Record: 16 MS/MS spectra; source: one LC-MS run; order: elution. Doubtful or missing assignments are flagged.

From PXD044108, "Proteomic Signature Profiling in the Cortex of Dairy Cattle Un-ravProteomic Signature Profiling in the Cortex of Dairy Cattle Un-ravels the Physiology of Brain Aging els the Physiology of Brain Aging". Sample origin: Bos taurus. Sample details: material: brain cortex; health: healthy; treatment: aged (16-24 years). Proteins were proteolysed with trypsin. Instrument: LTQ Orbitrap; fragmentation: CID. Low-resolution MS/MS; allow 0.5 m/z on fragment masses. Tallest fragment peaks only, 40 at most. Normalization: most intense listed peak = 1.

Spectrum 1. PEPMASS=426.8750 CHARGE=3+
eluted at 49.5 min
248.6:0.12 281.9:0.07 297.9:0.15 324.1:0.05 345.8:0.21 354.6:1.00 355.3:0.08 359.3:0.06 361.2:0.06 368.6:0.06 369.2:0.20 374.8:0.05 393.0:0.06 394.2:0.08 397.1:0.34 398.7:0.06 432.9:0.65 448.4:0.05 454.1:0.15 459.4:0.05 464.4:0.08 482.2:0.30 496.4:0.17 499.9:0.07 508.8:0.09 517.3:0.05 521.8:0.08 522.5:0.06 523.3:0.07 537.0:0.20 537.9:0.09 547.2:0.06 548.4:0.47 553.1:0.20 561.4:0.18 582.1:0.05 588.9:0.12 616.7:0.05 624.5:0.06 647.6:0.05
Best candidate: EGEVGVPDHSPR
Estimated confidence: 0.99
From protein: Microtubule associated protein 1A (MAP1A, A0A3Q1M9Z4) | Location: 2240-2251 | Order taken from the database: E1-E3, G5-V6, P7-D8, S10-P11
Interpreted peaks: 248.6 (y4++), 345.8 (y6-H2O++), 354.6 (y6++), 359.3 (y3), 397.1 (b4-H2O), 432.9 (y8++), 482.2 (y9++), 496.4 (y4), 553.1 (b11++)

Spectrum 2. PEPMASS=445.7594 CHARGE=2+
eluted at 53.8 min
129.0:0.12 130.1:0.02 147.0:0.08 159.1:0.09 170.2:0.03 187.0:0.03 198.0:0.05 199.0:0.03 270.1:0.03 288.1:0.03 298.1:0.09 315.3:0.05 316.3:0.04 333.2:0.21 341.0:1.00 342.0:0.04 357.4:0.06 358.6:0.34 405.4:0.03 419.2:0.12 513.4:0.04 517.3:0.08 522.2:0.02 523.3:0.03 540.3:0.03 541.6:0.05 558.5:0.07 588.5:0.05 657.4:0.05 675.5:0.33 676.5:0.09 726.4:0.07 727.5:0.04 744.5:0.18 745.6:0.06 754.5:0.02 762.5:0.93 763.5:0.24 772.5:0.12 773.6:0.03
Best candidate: KSSAALWK
Estimated confidence: 0.99
From protein: 2',3'-cyclic-nucleotide 3'-phosphodiesterase (CNP, P06623) | Location: 176-183 | Order taken from the database: A5-L6
Interpreted peaks: 129.0 (y1-H2O), 147.0 (y1), 159.1 (immonium W), 315.3 (y2-H2O), 333.2 (y2), 517.3 (y4), 540.3 (b6-H2O), 558.5 (b6), 588.5 (y5), 657.4 (y6-H2O), 675.5 (y6), 676.5 (y6 iso1), 726.4 (b7-H2O), 744.5 (b7), 762.5 (y7), 763.5 (y7 iso1)

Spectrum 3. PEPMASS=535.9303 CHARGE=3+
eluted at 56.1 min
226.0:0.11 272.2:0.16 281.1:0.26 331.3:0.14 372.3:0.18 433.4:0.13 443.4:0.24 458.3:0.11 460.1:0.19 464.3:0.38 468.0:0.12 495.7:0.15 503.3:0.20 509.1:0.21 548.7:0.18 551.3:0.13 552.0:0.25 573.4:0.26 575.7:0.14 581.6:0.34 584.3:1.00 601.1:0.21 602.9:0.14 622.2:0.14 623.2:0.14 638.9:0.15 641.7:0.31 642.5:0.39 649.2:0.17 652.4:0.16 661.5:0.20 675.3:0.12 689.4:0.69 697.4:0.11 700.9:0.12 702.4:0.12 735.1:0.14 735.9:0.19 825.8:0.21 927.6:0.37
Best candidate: EVTDKDQEFAAGPAK
Estimated confidence: 0.99
From protein: Protein 4.1 (EPB41L3, E1B7S3) | Location: 63-77 | Order taken from the database: E1-V2, D6-E8, F9-A10, G12-K15
Interpreted peaks: 331.3 (y7++), 372.3 (y4), 443.4 (y5), 460.1 (y9++ or y13+++), 464.3 (b8-H2O++), 573.4 (b5), 581.6 (y11++), 638.9 (y12++), 661.5 (y7), 689.4 (y13++)

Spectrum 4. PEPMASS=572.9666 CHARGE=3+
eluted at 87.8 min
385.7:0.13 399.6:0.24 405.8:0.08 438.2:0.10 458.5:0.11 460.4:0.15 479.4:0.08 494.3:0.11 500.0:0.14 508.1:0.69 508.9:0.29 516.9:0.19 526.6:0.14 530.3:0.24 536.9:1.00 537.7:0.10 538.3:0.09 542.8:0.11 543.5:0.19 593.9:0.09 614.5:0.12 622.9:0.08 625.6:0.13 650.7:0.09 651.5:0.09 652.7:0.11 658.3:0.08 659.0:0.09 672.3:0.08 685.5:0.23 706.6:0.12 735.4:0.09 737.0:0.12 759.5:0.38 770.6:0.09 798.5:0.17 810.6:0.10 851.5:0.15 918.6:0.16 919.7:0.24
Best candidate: AKEVGEALC(+57.02)TDPLVSK
Estimated confidence: 0.90
From protein: Succinate-semialdehyde dehydrogenase (ALDH5A1, A0AAA9TXM1) | Location: 255-270 | Order taken from the database: A1-E6, C9-T10, P12-K16
Interpreted peaks: 460.4 (y8++), 508.1 (y9-H2O++), 516.9 (y9++), 530.3 (b10++), 543.5 (y5), 614.5 (b6), 685.5 (b7), 759.5 (y7 or y14++), 798.5 (b8), 919.7 (y8)

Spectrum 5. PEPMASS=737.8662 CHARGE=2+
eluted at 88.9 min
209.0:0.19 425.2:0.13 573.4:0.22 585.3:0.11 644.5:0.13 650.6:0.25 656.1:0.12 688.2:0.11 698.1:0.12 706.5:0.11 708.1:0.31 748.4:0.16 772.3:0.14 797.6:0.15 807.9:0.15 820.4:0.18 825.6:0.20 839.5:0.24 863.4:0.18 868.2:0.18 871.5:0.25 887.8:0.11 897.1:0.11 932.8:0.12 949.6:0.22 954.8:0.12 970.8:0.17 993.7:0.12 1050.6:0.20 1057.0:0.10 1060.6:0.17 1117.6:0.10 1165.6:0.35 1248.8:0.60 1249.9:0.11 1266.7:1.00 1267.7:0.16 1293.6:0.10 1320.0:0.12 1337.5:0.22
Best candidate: HATDTSLVEC(+57.02)LTK
Estimated confidence: 0.99
From protein: Ankyrin 2 (ANK2, A0AAA9T728) | Location: 3671-3683 | Order taken from the database: H1-A2, S6-V8, E9-K13
Interpreted peaks: 209.0 (b2), 425.2 (b4), 650.6 (y5), 825.6 (b8), 949.6 (y8), 1050.6 (y9), 1165.6 (y10), 1266.7 (y11), 1267.7 (y11 iso1)

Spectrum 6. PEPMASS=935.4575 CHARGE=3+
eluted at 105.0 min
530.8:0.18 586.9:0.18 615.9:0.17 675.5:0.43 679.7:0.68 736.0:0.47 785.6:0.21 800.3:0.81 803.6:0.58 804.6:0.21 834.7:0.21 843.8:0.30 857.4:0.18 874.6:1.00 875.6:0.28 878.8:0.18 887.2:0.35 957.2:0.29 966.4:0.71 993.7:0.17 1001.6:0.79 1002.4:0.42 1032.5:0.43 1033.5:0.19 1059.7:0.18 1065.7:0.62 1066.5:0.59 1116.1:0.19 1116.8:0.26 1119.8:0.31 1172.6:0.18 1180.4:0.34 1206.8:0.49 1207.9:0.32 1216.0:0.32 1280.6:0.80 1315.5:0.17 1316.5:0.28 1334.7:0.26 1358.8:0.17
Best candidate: HHQEEVGELLGQIQSSSAAQTQAEAR
Estimated confidence: 0.99
From protein: Neurofilament heavy polypeptide (NEFH, A0AAA9TL86) | Location: 228-253 | Order taken from the database: H1-L9, G11-Q12, S17-A18, E24-A25
Interpreted peaks: 586.9 (b10++), 675.5 (y6), 679.7 (b12++), 736.0 (b13++), 785.6 (y7-H2O), 800.3 (b14++), 803.6 (y7), 804.6 (y7 iso1), 834.7 (b15-H2O++), 843.8 (b15++), 857.4 (y8-NH3), 874.6 (y8), 875.6 (y8 iso1), 887.2 (b16++), 957.2 (b18-H2O++), 966.4 (b18++), 1001.6 (b19++), 1032.5 (y10), 1033.5 (y10 iso1), 1059.7 (b9), 1065.7 (b20++), 1116.1 (b21++), 1119.8 (y11), 1172.6 (b10), 1180.4 (b22++), 1206.8 (y12), 1207.9 (y12 iso1), 1216.0 (b23++), 1315.5 (b25++), 1334.7 (y13)

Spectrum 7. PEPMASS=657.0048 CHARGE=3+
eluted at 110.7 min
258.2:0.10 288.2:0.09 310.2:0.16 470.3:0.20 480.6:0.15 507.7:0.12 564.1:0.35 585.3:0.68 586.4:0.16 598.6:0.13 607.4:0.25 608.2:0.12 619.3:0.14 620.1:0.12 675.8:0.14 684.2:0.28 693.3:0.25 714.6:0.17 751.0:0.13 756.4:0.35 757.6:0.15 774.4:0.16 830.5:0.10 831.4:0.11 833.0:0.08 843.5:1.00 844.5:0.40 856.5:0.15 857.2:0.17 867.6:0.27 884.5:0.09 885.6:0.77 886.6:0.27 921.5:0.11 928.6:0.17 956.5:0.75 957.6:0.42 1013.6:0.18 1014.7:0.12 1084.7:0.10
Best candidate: TRPDDEELKELYGLYK
Estimated confidence: 0.99
From protein: Acyl-CoA-binding domain-containing protein 7 (ACBD7, Q3SZF0) | Location: 19-34 | Order taken from the database: T1-R2, P3-D4, L11-L14, Y15-K16
Interpreted peaks: 258.2 (b2), 310.2 (y2), 470.3 (b4), 507.7 (y8++), 564.1 (y9++), 585.3 (b5), 586.4 (b5 iso1), 598.6 (b10-H2O++), 607.4 (b10++), 693.3 (y11++), 756.4 (y6), 757.6 (y6 iso1), 830.5 (b14++), 843.5 (b7), 844.5 (b7 iso1), 856.5 (y14++), 867.6 (y7-H2O), 885.6 (y7), 886.6 (y7 iso1), 956.5 (b8), 957.6 (b8 iso1), 1013.6 (y8), 1014.7 (y8 iso1), 1084.7 (b9)

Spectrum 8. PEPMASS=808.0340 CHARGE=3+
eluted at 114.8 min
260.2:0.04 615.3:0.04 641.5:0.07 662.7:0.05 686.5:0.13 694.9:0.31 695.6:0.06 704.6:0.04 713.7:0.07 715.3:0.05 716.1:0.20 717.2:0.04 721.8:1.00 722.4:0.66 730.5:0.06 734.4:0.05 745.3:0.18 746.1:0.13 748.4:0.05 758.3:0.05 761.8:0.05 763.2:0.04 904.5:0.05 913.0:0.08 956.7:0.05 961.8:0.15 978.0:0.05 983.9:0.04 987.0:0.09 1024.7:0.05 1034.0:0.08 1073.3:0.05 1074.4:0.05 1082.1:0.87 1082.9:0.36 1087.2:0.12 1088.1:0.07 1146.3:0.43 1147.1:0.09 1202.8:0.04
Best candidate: MGAPGSGMAEYLFDKHTLGHSES
Estimated confidence: 0.60
Not ruled out: something else 0.40
Interpreted peaks: 260.2 (b3), 641.5 (y17+++), 716.1 (y20-H2O+++ or y20-NH3+++), 721.8 (y20+++), 730.5 (y7), 745.3 (y21+++), 961.8 (y17++), 1082.1 (y20++), 1146.3 (y22++)

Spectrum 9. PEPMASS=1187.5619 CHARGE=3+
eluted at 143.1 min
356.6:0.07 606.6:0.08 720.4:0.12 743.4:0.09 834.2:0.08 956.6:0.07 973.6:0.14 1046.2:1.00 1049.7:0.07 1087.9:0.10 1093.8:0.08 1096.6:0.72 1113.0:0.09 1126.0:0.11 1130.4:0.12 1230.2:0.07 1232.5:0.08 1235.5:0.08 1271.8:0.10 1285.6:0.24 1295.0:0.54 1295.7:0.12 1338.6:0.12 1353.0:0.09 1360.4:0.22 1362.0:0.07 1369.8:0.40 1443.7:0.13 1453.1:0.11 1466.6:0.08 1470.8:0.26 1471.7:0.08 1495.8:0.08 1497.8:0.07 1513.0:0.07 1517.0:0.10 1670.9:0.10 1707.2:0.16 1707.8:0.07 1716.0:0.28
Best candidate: VTEEVVANMPEGLTPDLVQEAC(+57.02)ESELNEATGTK
Estimated confidence: 0.90
From protein: Reticulon (RTN4, F1N405) | Location: 546-578 | Order taken from the database: V1-V6, A7-N8, P10-L13, P15-V18, Q19-A21, C22-E23, S24-L26, E28-T32
Interpreted peaks: 606.6 (y6), 720.4 (y7), 834.2 (y15++), 956.6 (b9-NH3), 973.6 (b9), 1046.2 (y19++), 1049.7 (y10), 1096.6 (y20++), 1285.6 (y24-H2O++), 1295.0 (y24++), 1338.6 (y12), 1360.4 (y25++), 1369.8 (b13), 1443.7 (y27-H2O++), 1453.1 (y27++), 1470.8 (b14), 1471.7 (b14 iso1), 1707.8 (b32++)

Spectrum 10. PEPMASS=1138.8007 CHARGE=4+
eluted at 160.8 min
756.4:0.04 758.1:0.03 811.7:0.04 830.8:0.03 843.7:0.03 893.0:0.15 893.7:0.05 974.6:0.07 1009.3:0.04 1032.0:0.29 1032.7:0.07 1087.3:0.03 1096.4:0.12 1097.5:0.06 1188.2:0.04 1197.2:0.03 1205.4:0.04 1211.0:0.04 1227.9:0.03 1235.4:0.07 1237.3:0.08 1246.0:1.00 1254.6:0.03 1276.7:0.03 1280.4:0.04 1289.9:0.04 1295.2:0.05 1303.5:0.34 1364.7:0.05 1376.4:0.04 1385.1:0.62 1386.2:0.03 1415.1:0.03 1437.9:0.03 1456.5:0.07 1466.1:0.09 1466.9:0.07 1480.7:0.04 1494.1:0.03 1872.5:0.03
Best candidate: IEVEQALAHPYLEQYYDPSDEPVAEAPFKFDMELDDLPK
Estimated confidence: 0.90
From protein: Mitogen-activated protein kinase 1 (MAPK1, P46196) | Location: 302-340 | Order taken from the database: I1-L12, E13-Q14, S19-D20, E21-K39
Interpreted peaks: 830.8 (y22+++), 893.0 (b15++), 1032.0 (b17++), 1096.4 (y19++), 1197.2 (y21++), 1237.3 (b21-H2O++ or y22-NH3++), 1246.0 (b21++ or y22++), 1303.5 (y23++), 1364.7 (b12), 1385.1 (y24++), 1466.1 (y25++)

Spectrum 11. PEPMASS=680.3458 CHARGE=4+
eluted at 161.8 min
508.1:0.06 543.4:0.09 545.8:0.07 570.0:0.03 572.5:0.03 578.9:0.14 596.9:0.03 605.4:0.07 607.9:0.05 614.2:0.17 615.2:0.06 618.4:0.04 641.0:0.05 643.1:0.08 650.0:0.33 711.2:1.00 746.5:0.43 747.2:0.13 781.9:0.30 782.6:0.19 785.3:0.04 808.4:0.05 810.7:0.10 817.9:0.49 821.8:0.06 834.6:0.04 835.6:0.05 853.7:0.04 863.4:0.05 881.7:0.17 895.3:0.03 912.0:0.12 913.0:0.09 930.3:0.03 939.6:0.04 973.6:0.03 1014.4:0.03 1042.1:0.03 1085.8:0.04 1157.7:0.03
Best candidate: LSLEAEGAGEGAAAAGAELSALEEAFRK
Estimated confidence: 0.90
From protein: Tubulin polymerization-promoting protein (TPPP, Q27957) | Location: 29-56 | Order taken from the database: L1-E10, G16-K28
Interpreted peaks: 543.4 (b12++), 578.9 (b13++), 614.2 (b14++), 650.0 (b15++), 711.2 (y13++), 746.5 (y14++), 781.9 (y15++), 817.9 (y16++), 881.7 (y18++), 1014.4 (b11)

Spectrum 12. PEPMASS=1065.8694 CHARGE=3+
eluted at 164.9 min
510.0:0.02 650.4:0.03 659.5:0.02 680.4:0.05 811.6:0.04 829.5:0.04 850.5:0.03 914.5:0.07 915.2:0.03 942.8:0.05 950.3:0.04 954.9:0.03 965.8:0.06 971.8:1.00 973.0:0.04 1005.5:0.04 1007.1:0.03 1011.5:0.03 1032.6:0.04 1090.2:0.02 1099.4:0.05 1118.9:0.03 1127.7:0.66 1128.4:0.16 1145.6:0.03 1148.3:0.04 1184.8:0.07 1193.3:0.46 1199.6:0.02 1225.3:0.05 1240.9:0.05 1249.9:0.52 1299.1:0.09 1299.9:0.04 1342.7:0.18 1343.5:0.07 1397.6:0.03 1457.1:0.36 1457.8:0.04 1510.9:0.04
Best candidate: LGIPMSVLMGANIANEVADEKFC(+57.02)ETTIGSK
Estimated confidence: 0.90
From protein: Glycerol-3-phosphate dehydrogenase [NAD(+)], cytoplasmic (GPD1, Q5EA88) | Location: 140-169 | Order taken from the database: L1-I3, P4-M5, A11-N12, A14-D19, E20-K30
Interpreted peaks: 811.6 (b8), 942.8 (b9), 950.3 (y17++), 971.8 (y27+++), 1090.2 (y20-H2O++), 1099.4 (y20++), 1127.7 (y21++), 1184.8 (b12), 1193.3 (y22++), 1240.9 (y23-H2O++), 1249.9 (y23++), 1299.1 (y24++), 1299.9 (y11), 1342.7 (y25++), 1457.1 (y27++)

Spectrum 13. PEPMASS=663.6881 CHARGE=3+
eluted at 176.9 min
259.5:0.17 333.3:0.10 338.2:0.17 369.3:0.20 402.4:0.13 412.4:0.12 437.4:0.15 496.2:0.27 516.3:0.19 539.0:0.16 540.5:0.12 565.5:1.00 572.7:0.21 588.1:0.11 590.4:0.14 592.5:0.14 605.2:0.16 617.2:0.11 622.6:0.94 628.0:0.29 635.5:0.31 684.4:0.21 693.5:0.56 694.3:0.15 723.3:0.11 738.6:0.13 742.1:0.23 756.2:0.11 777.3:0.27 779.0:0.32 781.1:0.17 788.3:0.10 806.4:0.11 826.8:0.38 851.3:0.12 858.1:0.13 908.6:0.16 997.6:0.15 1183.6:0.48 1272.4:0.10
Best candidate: EEGVVLEAVAWLAGGAVYR
Estimated confidence: 0.99
From protein: Immunoglobulin superfamily member 8 (IGSF8, F1MTR4) | Location: 433-451 | Order taken from the database: E1-V4, V5-E7, A8-A10, G15-A16, Y18-R19
Interpreted peaks: 338.2 (y2), 437.4 (y3), 565.5 (y5), 592.5 (b11++), 617.2 (y12++), 622.6 (y6), 684.4 (b13++), 693.5 (y7), 694.3 (y7 iso1), 738.6 (y14++ or b7-H2O), 777.3 (b16++), 779.0 (y15-H2O++), 788.3 (y15++), 806.4 (y8), 826.8 (b17++), 997.6 (b10), 1183.6 (b11)

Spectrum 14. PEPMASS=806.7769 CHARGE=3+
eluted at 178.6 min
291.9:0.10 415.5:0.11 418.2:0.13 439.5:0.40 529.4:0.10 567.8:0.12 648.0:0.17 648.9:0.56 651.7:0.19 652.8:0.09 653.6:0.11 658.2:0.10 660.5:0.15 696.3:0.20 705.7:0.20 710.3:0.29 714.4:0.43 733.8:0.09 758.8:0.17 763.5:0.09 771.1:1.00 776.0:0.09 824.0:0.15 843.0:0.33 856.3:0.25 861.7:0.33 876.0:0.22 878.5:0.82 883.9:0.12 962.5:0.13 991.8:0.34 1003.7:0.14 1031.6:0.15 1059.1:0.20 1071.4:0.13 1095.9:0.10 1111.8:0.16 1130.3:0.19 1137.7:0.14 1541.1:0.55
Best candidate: IQGSGILQVFASLLIPQSSC(+57.02)TAK
Estimated confidence: 0.60
Not ruled out: something else 0.40
Interpreted peaks: 648.9 (b13-H2O++), 653.6 (y6), 658.2 (b13++), 705.7 (b14-H2O++), 714.4 (b14++), 763.5 (y7-H2O), 771.1 (b15++), 878.5 (y8), 883.9 (b17++), 991.8 (y9), 1541.1 (b15)

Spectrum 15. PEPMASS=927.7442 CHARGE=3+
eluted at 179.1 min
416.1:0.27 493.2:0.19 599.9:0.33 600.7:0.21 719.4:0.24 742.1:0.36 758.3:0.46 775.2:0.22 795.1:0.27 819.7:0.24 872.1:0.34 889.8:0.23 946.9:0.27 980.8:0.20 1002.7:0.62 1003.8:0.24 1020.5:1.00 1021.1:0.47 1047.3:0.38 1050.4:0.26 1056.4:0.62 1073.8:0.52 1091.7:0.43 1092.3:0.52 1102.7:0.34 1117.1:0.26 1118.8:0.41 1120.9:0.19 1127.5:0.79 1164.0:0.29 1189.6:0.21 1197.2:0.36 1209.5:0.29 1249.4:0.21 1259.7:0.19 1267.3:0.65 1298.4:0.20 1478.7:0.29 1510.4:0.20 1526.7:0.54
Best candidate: (+42.01)-MELLAAAFNAAC(+57.02)AVDHDSSTSESDAR
Estimated confidence: 0.90
From protein: Ephexin-1 (NGEF, Q08DA6) | Location: 1-26 | Order taken from the database: M1-L3, L4-A5, A10-S21, E22-R26
Interpreted peaks: 416.1 (b3), 599.9 (b5), 742.1 (b7), 889.8 (y17++), 946.9 (y18++), 1020.5 (y19++), 1050.4 (b20-H2O++), 1056.4 (y20++ or b10-H2O), 1091.7 (y21++), 1102.7 (b21++), 1259.7 (b24-H2O++ or b24-NH3++)

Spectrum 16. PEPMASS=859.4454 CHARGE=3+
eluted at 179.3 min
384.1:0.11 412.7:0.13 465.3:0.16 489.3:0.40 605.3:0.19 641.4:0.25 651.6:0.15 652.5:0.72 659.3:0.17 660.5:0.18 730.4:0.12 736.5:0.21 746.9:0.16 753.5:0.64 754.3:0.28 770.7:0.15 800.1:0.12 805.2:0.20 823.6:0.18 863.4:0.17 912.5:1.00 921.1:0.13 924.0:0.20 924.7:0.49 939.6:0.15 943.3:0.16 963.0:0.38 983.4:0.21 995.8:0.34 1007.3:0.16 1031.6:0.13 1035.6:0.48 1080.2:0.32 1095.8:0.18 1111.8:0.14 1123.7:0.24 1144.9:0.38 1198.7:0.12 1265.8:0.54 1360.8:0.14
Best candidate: IGIASQALGIAQAALDC(+57.02)AVTYAENR
Estimated confidence: 0.90
From protein: Short-chain specific acyl-CoA dehydrogenase, mitochondrial (ACADS, Q3ZBF6) | Location: 273-297 | Order taken from the database: I1-A4, S5-A7, L8-I10, D16-A18, N24-R25
Interpreted peaks: 489.3 (y4), 641.4 (b7), 652.5 (y5), 736.5 (y6-NH3 or b8-H2O), 753.5 (y6), 754.3 (y6 iso1), 863.4 (b18++), 924.7 (b10), 963.0 (b20++), 995.8 (b11), 1035.6 (b21-H2O++), 1080.2 (b22++), 1111.8 (y21++), 1123.7 (b12), 1144.9 (b23++), 1198.7 (y10), 1265.8 (b14)